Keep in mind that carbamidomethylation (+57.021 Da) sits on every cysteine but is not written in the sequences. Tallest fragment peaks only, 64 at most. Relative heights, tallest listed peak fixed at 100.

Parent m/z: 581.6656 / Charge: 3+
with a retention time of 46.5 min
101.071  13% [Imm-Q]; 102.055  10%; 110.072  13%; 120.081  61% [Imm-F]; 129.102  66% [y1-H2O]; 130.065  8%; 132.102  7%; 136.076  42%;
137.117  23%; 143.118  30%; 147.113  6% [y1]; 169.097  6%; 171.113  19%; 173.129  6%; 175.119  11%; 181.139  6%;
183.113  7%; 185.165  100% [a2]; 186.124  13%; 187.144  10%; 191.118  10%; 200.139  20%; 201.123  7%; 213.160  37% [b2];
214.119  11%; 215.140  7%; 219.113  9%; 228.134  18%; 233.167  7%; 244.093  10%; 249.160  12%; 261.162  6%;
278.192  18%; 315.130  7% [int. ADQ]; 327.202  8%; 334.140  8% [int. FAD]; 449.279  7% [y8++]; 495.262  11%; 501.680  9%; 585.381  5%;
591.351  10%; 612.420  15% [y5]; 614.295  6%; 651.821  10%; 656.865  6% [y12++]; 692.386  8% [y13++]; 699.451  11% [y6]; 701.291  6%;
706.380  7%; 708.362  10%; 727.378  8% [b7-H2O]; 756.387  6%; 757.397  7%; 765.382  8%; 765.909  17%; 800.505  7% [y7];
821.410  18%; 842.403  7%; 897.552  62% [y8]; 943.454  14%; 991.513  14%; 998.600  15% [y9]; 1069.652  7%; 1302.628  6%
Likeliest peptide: VLFADQATPTSPIRVK [near certain, 99%]
Molecular formula: C79H131N21O23
Backbone bonds with an ion: 9 of 15
Protein: Filamin-A (FLNA, P21333)
Residues: 850-865
Measured neutral mass: 1741.975 Da
Order not fixed by the main ion series: V1-L2, D5-A7, P12-V15

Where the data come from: Source organism: Homo sapiens. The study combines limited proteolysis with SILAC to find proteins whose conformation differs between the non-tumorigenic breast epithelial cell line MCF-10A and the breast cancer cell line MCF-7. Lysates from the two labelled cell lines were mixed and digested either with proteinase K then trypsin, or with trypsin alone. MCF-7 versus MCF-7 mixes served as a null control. The sample: strain: MCF-7; material: cell lysate; method: SILAC, Q Exactive; silac pair: MCF-7 vs MCF-7 control. Which fragmentation method? HCD.